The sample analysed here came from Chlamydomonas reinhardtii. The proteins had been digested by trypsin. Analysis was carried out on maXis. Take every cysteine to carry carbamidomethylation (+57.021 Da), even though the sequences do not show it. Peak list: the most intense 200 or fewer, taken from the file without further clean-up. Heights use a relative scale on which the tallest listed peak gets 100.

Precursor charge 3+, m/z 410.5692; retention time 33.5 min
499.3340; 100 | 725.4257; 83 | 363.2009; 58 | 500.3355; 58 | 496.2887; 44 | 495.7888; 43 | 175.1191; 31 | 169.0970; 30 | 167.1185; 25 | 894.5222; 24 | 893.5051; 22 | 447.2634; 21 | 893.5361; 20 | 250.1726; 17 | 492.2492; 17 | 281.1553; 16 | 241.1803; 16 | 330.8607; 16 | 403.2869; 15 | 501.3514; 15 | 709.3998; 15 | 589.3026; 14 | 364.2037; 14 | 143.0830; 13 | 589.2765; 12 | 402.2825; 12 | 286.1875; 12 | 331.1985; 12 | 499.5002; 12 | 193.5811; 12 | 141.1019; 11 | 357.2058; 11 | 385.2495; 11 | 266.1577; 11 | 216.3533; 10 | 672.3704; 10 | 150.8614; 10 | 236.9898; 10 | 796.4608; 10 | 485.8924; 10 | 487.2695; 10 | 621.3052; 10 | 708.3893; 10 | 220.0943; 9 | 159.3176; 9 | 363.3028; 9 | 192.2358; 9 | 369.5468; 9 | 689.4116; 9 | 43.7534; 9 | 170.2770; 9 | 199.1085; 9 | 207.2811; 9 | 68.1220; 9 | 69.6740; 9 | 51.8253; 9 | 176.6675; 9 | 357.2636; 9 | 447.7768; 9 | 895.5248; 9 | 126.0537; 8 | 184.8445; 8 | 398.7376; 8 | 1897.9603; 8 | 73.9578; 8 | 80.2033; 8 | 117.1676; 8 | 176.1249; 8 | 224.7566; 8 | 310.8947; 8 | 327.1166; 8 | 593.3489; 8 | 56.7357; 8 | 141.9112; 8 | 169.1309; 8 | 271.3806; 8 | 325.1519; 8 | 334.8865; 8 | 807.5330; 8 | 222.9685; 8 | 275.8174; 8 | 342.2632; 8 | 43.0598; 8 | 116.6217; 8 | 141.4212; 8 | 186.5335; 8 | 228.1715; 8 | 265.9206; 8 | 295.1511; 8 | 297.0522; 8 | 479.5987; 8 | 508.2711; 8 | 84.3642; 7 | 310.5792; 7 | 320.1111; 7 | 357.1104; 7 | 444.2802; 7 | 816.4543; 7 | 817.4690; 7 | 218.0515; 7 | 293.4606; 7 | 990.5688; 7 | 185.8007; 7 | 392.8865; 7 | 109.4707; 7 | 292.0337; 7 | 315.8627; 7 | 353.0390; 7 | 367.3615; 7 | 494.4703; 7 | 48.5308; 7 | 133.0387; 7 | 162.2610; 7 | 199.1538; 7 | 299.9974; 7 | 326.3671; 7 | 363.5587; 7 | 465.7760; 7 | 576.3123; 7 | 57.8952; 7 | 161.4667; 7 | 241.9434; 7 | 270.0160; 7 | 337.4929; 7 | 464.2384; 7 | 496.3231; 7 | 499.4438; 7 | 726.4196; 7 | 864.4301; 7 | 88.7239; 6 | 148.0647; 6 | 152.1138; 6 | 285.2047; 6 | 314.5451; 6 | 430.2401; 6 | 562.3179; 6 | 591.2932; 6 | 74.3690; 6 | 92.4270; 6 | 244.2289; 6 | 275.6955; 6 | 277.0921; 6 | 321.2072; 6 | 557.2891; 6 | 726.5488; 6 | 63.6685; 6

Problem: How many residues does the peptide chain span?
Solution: 12 amino acid residues.

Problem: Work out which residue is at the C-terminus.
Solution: R (arginine).

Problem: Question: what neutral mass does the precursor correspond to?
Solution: With 1.00728 as the proton mass, (m/z − 1.00728) × 3 = 1228.686 Da.

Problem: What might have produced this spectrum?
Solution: AAPPPAPEPVKR
Certainty: secure
Not ruled out: none

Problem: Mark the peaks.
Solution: 175.1191 = y1, 402.2825 = y3, 499.3340 = y4, 250.1726 = y4 2+, 725.4257 = y6, 796.4608 = y7, 398.7376 = y7 2+, 893.5051 = y8, 447.2634 = y8 2+, 990.5688 = y9, 495.7888 = y9 2+, 330.8607 = y9 3+, 143.0830 = b2, 285.2047 = y2-H2O, 286.1875 = y2-NH3, 385.2495 = y3-NH3, 487.2695 = b6-H2O, 363.2009 = internal APPP, 176.1249 = y1 13C, 331.1985 = y9 3+ 13C, 364.2037 = internal APPP 13C, 496.2887 = y9 2+ 13C, 500.3355 = y4 13C